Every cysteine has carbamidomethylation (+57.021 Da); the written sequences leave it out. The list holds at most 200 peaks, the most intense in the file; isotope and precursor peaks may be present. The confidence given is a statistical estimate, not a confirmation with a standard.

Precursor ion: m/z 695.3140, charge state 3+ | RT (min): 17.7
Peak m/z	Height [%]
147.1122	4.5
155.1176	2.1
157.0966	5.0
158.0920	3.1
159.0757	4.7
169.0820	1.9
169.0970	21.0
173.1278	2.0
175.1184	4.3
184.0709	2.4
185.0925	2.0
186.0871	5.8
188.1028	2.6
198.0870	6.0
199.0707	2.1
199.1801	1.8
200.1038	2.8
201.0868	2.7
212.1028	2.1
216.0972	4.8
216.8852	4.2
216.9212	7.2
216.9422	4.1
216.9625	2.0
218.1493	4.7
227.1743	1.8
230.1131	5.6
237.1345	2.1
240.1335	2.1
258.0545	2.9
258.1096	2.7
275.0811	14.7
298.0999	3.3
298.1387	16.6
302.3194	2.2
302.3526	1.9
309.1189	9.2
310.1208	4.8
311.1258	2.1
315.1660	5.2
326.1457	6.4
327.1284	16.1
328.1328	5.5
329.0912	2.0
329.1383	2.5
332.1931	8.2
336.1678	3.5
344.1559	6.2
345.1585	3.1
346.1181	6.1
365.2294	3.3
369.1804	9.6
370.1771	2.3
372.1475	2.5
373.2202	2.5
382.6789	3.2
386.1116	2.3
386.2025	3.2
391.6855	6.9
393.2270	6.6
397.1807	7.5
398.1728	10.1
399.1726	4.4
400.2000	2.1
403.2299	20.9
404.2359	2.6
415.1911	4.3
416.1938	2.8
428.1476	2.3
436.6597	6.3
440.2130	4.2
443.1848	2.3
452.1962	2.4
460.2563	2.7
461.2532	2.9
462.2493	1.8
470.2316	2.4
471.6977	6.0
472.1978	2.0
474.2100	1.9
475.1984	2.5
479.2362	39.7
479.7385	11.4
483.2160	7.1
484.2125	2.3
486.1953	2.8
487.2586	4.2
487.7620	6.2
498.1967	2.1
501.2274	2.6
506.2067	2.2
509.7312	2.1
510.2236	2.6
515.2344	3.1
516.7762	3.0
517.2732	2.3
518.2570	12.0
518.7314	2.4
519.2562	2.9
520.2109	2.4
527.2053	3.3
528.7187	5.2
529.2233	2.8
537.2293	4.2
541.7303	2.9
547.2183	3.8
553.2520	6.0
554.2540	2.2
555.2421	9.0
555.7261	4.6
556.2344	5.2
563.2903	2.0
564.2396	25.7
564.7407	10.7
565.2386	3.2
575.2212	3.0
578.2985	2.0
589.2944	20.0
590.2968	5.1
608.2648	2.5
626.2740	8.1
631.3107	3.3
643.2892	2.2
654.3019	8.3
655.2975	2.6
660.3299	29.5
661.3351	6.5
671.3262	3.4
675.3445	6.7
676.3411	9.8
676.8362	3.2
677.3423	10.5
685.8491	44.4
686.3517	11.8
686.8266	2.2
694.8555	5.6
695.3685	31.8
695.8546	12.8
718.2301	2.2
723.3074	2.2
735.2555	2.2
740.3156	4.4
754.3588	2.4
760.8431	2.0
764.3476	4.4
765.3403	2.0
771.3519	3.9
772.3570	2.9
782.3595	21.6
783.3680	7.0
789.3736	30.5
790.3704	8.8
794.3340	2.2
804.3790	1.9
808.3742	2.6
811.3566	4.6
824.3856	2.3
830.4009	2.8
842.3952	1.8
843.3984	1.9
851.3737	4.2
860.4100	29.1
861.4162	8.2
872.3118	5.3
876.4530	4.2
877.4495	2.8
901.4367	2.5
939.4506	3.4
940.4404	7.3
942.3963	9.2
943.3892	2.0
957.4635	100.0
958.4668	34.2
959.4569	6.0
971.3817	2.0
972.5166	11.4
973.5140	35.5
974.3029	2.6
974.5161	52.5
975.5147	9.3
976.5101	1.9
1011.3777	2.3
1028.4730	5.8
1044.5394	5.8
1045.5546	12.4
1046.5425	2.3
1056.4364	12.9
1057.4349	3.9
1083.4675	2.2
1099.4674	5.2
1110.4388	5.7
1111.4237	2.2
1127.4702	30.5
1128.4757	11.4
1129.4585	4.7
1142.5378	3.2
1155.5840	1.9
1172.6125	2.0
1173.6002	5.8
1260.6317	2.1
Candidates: {"GVVHCTQCNAPAEAADANAK": "secure"}
Calculated monoisotopic mass: 2082.9211 Da | Mass error: -0.5 ppm | Bonds covered: 17 of 19 | Precursor neutral mass: 2082.920 Da
Labelled peaks: y(1) 147.1122, b(2) 157.0966, int(NA-CO) 158.0920, int(AP) 169.0970, int(NA) 186.0871, int(AE) 201.0868, int(TQ-H2O) 212.1028, y(2) 218.1493, int(TQ) 230.1131, int(VH) 237.1345, int(APA) 240.1335, int(AAD) 258.1096, int(CN) 275.0811, int(PAE) 298.1387, y(3)-NH3 315.1660, y(3) 332.1931, int(CNA) 346.1181, a(4) 365.2294, b(7)-H2O 2+ 382.6789, y(4)-NH3 386.2025, b(7) 2+ 391.6855, b(4) 393.2270, y(4) 403.2299, y(4) isotope 404.2359, int(PAEAA) 440.2130, y(10)-H2O 2+ 470.2316, b(8) 2+ 471.6977, b(8) 2+ isotope 472.1978, y(10) 2+ 479.2362, y(10) 2+ isotope 479.7385, y(5)-NH3 501.2274, y(5) 518.2570, y(5) isotope 519.2562, b(9)-NH3 2+ 520.2109, int(HCTQ) 527.2053, b(9) 2+ 528.7187, b(9) 2+ isotope 529.2233, b(5) 553.2520, b(5) isotope 554.2540, int(PAEAAD) 555.2421, b(10)-NH3 2+ 555.7261, b(10) 2+ 564.2396, b(10) 2+ isotope 564.7407, b(10) 2+ 2nd isotope 565.2386, y(6) 589.2944, y(6) isotope 590.2968, b(6) 654.3019, y(7) 660.3299, y(7) isotope 661.3351, b(7)-H2O 764.3476, b(7)-NH3 765.3403, b(7) 782.3595, b(7) isotope 783.3680, y(8) 789.3736, y(8) isotope 790.3704, y(9)-H2O 842.3952, y(9)-H2O isotope 843.3984, y(9) 860.4100, y(9) isotope 861.4162, y(10)-H2O 939.4506, y(10)-NH3 940.4404, b(8) 942.3963, y(10) 957.4635, y(10) isotope 958.4668, b(9) 1056.4364, b(9) isotope 1057.4349, b(10)-NH3 1110.4388, b(10) 1127.4702, b(10) isotope 1128.4757, y(12) 1142.5378
Another precursor seems to contribute: QSQAPSISQSPTR [z=2] - y(1) 175.1184, b(2) 216.0972, b(3) 344.1559, y(3) 373.2202, b(4) 415.1911, y(6) 675.3445, y(9) 972.5166

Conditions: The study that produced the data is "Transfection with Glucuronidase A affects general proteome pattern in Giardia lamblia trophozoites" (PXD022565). Sample origin: Giardia duodenalis assemblage B. The study tests how stable transfection with a plasmid expressing a foreign gene (E. coli glucuronidase A, GusA, with a puromycin resistance marker) changes the whole proteome of Giardia lamblia WBC6 trophozoites. Untransfected and GusA-transfected trophozoites were compared by label-free shotgun proteomics with three biological replicates each and three repeat injections. Experimental condition: strain: WBC6; material: trophozoites; genotype: wild type (untransfected); medium: modified TYI-S-33. The peptides come from proteins digested with trypsin. Instrument = Q Exactive HF; fragmentation = HCD.